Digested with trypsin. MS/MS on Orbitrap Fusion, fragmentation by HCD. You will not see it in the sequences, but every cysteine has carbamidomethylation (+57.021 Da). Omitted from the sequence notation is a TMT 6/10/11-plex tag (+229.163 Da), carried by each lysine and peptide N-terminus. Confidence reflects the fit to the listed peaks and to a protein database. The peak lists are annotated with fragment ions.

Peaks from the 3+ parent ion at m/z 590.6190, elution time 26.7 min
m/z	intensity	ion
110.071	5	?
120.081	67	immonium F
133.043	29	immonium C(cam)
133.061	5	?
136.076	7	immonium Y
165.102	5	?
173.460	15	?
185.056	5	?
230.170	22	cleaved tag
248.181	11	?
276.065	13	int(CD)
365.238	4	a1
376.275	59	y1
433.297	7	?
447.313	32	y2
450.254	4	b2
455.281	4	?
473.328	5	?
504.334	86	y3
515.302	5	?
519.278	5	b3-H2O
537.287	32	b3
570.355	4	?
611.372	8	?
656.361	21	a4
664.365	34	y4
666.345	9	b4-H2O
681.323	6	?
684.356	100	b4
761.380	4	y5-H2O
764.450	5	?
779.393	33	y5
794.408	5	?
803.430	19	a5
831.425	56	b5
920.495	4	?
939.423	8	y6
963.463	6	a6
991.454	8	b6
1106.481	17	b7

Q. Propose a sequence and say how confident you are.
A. YGSFFCDCGAK, probability 99%

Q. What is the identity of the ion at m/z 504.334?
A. mz=504.334; ion=y3; description=the last 3 residues (GAK), charge 1+

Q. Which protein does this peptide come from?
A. E3 ubiquitin-protein ligase UBR4 (UBR4, Q5T4S7), residues 1709 to 1719.

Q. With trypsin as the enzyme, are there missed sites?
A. There are none.